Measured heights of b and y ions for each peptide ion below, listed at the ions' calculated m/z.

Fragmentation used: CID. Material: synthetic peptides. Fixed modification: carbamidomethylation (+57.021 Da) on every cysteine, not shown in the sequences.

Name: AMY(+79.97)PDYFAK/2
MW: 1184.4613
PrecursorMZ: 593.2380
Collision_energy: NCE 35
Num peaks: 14
203.085 60 b2
218.150 10 y2
365.218 50 y3
446.115 669 b3
492.199 120 y7++
528.282 130 y4
557.719 290 y8++
643.309 20 y5
658.194 70 b5
740.361 999 y6
821.258 50 b6
968.326 30 b7
983.391 539 y7
1039.363 40 b8

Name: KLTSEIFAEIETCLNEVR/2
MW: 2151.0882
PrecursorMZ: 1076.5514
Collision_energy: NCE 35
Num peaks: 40
343.234 20 b3
403.230 40 y3
430.266 10 b4
517.273 100 y4
559.309 90 b5
630.357 100 y5
631.337 40 b11++
672.393 200 b6
740.859 20 y12++
761.877 20 b13++
790.388 280 y6
797.401 20 y13++
818.419 30 b14++
819.461 230 b7
875.440 10 b15++
890.498 270 b8
891.435 619 y7
905.438 20 y15++
939.961 30 b16++
955.962 30 y16++
989.496 60 b17++
1012.504 110 y17++
1019.541 400 b9
1020.478 949 y8
1132.625 370 b10
1133.562 849 y9
1261.667 280 b11
1262.604 769 y10
1333.642 849 y11
1362.715 130 b12
1480.710 999 y12
1522.746 60 b13
1593.794 330 y13
1635.830 60 b14
1722.837 60 y14
1749.873 40 b15
1809.869 90 y15
1878.915 60 b16
1910.916 90 y16
1977.984 70 b17

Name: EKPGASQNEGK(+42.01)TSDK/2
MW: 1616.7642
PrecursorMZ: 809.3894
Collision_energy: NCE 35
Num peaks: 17
349.172 10 y3
450.219 30 y4
483.256 10 b5
677.346 50 y6
678.823 10 b13++
680.821 999 y13++
736.337 30 b14++
744.868 50 y14++
920.432 30 y8
941.432 10 b9
1048.491 10 y9
1135.523 50 y10
1168.559 10 b11
1206.560 10 y11
1263.581 10 y12
1360.634 100 y13
1471.666 10 b14

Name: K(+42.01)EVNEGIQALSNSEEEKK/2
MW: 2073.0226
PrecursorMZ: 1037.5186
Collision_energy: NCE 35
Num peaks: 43
300.155 40 b2
399.224 150 b3
404.250 30 y3
513.267 80 b4
532.267 30 y9++
533.293 80 y4
567.786 20 y10++
606.317 30 b11++
631.815 20 y11++
642.309 230 b5
662.336 70 y5
663.338 40 b12++
699.331 50 b6
716.868 10 y13++
749.368 200 y6
771.376 10 b14++
781.389 50 y14++
812.415 140 b7
838.410 180 y15++
863.411 230 y7
887.945 629 y16++
900.418 20 b16++
940.473 110 b8
950.443 999 y8
952.466 90 y17++
964.466 20 b17++
1011.511 210 b9
1063.527 460 y9
1124.595 150 b10
1134.564 689 y10
1211.627 50 b11
1262.622 579 y11
1325.670 50 b12
1375.706 130 y12
1412.702 30 b13
1432.728 619 y13
1541.744 40 b14
1561.770 190 y14
1670.787 40 b15
1675.813 150 y15
1774.882 60 y16
1799.829 80 b16
1927.924 10 b17

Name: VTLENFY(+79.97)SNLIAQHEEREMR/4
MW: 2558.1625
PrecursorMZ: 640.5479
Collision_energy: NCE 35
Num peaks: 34
201.123 54 b2
296.155 107 y4++
306.159 71 y2
360.677 89 y5++
395.853 54 y9+++
425.198 36 y6++
433.547 89 y10+++
443.250 54 b4
471.242 54 y11+++
493.727 71 y7++
509.256 54 y12+++
538.267 54 y13+++
557.293 54 b5
557.757 125 y8++
593.275 999 y9++
619.277 196 y14+++
649.817 464 y10++
668.300 285 y15+++
704.361 36 b6
706.359 945 y11++
749.328 410 y17+++
752.011 54 b18+++
763.381 89 y12++
806.897 232 y13++
820.705 517 y19+++
920.419 71 b15++
928.411 214 y14++
947.391 36 b7
1001.946 54 y15++
1058.967 178 y16++
1114.506 36 y8
1123.488 36 y17++
1148.466 71 b9
1261.550 36 b10

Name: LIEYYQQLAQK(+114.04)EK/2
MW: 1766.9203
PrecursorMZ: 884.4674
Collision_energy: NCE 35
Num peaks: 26
276.155 40 y2
356.218 110 b3
518.293 380 y3
519.281 140 b4
543.799 20 y8++
646.352 440 y4
682.345 150 b5
706.862 370 y10++
717.389 999 y5
746.893 30 b11++
771.383 589 y11++
810.403 150 b6
811.415 50 b12++
827.925 689 y12++
830.473 549 y6
938.462 210 b7
958.532 450 y7
1051.546 340 b8
1086.590 529 y8
1122.583 240 b9
1249.654 460 y9
1250.642 270 b10
1412.717 220 y10
1492.779 100 b11
1541.759 100 y11
1621.822 120 b12

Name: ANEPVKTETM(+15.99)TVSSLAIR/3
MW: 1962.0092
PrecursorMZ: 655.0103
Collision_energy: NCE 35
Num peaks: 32
288.203 70 y2
315.130 110 b3
359.240 120 y3
373.232 20 y7++
412.183 10 b4
472.324 90 y4
485.746 10 b9++
497.273 30 y9++
511.251 40 b5
547.797 40 y10++
559.356 180 y5
609.787 120 b11++
612.319 50 y11++
639.346 90 b6
646.388 999 y6
662.842 20 y12++
702.837 130 b13++
726.890 10 y13++
745.457 80 y7
746.353 80 b14++
776.424 10 y14++
802.895 80 b15++
824.951 380 y15++
838.414 120 b16++
846.504 100 y8
869.436 50 b8
889.472 90 y16++
894.956 70 b17++
970.484 20 b9
993.540 20 y9
1117.519 20 b10
1218.567 10 b11

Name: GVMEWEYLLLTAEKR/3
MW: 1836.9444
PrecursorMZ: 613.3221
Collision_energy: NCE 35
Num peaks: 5
417.180 33 b4
553.832 67 y9++
618.353 33 y10++
711.393 433 y11++
775.914 999 y12++

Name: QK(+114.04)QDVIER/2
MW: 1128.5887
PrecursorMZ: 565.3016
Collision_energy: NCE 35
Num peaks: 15
175.119 180 y1
258.661 40 y4++
304.162 519 y2
371.204 50 b2
417.246 999 y3
478.246 10 b7++
499.262 609 b3
501.272 150 y7++
516.314 490 y4
614.289 80 b4
631.341 420 y5
713.358 20 b5
759.400 500 y6
826.442 60 b6
955.484 80 b7

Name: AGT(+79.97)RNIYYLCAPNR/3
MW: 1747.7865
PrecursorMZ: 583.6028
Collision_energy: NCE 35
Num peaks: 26
175.119 30 y1
289.162 10 y2
290.616 20 b5++
309.145 170 y5++
310.080 80 b3
347.158 20 b6++
365.687 260 y6++
386.215 569 y3
428.689 150 b7++
447.219 270 y7++
457.252 500 y4
466.181 20 b4
510.221 460 b8++
528.750 150 y8++
566.763 589 b9++
617.282 999 y5
646.778 90 b10++
682.297 290 b11++
693.308 110 b6
720.364 10 y11++
730.366 260 y6
839.382 20 y13++
856.371 150 b7
893.430 200 y7
1019.435 100 b8
1132.519 40 b9

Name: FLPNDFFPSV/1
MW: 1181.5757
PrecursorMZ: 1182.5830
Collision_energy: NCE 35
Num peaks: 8
449.239 50 y4
587.282 50 b5
596.308 10 y5
734.351 130 b6
881.419 689 b7
922.430 999 y8
978.472 20 b8
1065.504 60 b9

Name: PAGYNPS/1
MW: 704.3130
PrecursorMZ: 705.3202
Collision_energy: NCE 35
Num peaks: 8
203.103 38 y2
226.119 38 b3
317.146 115 y3
389.182 135 b4
503.225 999 b5
537.230 38 y5
600.278 135 b6
608.267 38 y6

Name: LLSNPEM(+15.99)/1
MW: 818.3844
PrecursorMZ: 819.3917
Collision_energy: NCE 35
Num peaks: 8
295.096 20 y2
392.149 999 y3
428.250 70 b4
506.192 150 y4
525.303 20 b5
593.224 160 y5
654.346 200 b6
706.308 20 y6

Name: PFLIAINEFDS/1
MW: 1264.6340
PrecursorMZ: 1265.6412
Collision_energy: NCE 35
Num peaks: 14
358.213 30 b3
471.297 60 b4
497.188 20 y4
542.334 320 b5
611.231 60 y5
655.418 320 b6
724.315 90 y6
769.461 110 b7
795.352 60 y7
898.503 350 b8
908.436 60 y8
1021.520 20 y9
1045.572 300 b9
1160.599 999 b10